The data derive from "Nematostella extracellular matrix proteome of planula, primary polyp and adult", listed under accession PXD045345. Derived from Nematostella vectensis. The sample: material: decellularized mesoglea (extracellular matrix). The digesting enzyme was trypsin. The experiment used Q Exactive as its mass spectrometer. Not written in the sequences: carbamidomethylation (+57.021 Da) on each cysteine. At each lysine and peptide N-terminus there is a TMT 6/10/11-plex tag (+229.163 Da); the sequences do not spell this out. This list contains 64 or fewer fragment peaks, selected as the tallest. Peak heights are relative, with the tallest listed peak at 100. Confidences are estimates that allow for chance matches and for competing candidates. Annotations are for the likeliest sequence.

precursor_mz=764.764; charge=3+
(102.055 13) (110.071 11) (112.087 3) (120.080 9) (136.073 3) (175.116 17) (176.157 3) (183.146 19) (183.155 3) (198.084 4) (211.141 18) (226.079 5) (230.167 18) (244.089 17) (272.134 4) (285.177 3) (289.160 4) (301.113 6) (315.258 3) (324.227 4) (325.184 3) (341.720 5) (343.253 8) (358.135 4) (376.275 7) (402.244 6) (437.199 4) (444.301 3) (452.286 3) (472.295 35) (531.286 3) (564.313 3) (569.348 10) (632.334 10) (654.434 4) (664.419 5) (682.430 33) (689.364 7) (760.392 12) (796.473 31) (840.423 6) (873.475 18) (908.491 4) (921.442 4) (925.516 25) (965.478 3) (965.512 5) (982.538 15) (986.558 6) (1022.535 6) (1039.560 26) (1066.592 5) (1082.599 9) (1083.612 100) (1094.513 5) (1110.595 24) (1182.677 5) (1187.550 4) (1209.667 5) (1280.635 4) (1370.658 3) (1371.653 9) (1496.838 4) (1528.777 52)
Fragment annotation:
175.116 y(1)
289.160 y(2)
402.244 y(3)
531.286 y(4)
632.334 y(5)
760.392 y(6)
873.475 y(7)
986.558 y(8)
1083.612 y(9)
1182.677 y(10)
343.253 b(1)
472.295 b(2)
569.348 b(3)
682.430 b(4)
796.473 b(5)
925.516 b(6)
982.538 b(7)
1039.560 b(8)
1110.595 b(9)
1209.667 b(10)
272.134 y(2)-NH3
1066.592 y(9)-NH3
664.419 b(4)-H2O
908.491 b(6)-NH3
965.512 b(7)-NH3
1022.535 b(8)-NH3
315.258 a(1)
444.301 a(2)
654.434 a(4)
1082.599 a(9)
244.089 NE internal
301.113 NEG internal
324.227 PLL internal
325.184 PLN internal
358.135 NEGG internal
452.286 PLLQ internal
102.055 imm E
112.087 imm R-NH3
230.167 intact tag
Suggested sequence: LEPLNEGGAVPLLQTEINR, probability 99%
Modifications: only the fixed ones
Chemical formula: C98[13C]4H171N26[15N]O32
Calculated mass: 2291.2688 Da
Explained intensity: 72%
Bond coverage: 18 of 18
Source protein: Leucine zipper transcription factor-like protein 1 (NEMVEDRAFT_v1g91032, A7RRK9)
Location: 140-158
Neutral mass: 2291.270 Da
Cleavage: one end was not made by the enzyme
Stretches of unproven order: none